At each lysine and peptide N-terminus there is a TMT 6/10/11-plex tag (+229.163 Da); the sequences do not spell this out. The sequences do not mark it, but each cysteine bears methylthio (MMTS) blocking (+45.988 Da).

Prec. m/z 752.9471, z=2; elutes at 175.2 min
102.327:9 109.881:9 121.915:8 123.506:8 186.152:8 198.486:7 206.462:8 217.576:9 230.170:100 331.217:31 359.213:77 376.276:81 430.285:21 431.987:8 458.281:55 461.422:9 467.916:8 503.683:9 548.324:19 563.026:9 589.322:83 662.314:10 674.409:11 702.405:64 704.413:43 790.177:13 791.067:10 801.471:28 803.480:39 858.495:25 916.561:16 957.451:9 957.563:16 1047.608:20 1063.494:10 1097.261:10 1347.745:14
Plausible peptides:
  EVMLVGVGDK [0.99]
Mods: only the fixed ones; Elemental formula: C61[13C]8H119N13[15N]2O19S; Calculated monoisotopic mass: 1503.8736 Da; Precursor mass error: +4.0 ppm; Bond coverage: 8 of 9; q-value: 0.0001; From protein: ATP synthase subunit gamma (ATP5F1C, G1SM77); Species: Oryctolagus cuniculus; Observed mass: 1503.880 Da; Stretches of unproven order: G8-D9
Labelled peaks: 376.276 y1, 548.324 y3, 704.413 y5, 803.480 y6, 916.561 y7, 1047.608 y8, 359.213 b1, 458.281 b2, 589.322 b3, 702.405 b4, 801.471 b5, 858.495 b6, 957.563 b7, 331.217 a1, 430.285 a2, 674.409 a4, 230.170 cleaved tag

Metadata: Sample: Oryctolagus cuniculus. Recorded for this sample: strain: New Zealand White; material: left ventricular myocardium; tmt channels: daunorubicin-treated and saline control, 3 animals each. Digestion was done with trypsin. The instrument in this experiment was Q Exactive; ions were fragmented by HCD.